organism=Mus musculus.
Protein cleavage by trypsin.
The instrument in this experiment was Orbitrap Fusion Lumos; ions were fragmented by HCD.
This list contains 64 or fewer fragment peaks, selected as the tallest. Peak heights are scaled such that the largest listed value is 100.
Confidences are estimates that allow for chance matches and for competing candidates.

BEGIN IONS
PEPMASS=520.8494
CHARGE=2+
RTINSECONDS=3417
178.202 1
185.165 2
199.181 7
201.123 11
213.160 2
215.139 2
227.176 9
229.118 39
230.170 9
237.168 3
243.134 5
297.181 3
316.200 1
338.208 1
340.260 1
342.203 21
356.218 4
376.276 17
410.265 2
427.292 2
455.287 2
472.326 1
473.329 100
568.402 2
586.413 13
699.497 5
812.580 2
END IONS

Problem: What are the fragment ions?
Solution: 473.329 y2, 229.118 b2, 342.203 b3, 376.276 y1, 586.413 y3, 201.123 a2, 230.170 cleaved tag, 227.176 int IL, 199.181 int IL-CO, 243.134 int EI, 699.497 y4, 356.218 int EIL, 455.287 b4, 812.580 y5, 427.292 a4, 215.139 int EI-CO, 568.402 y3-H2O, 338.208 int EIL-H2O, 340.260 int ILI

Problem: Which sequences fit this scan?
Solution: VEILIPK(tmt)
Certainty: 0.95
Next best: none found

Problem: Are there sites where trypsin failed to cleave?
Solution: No missed cleavages.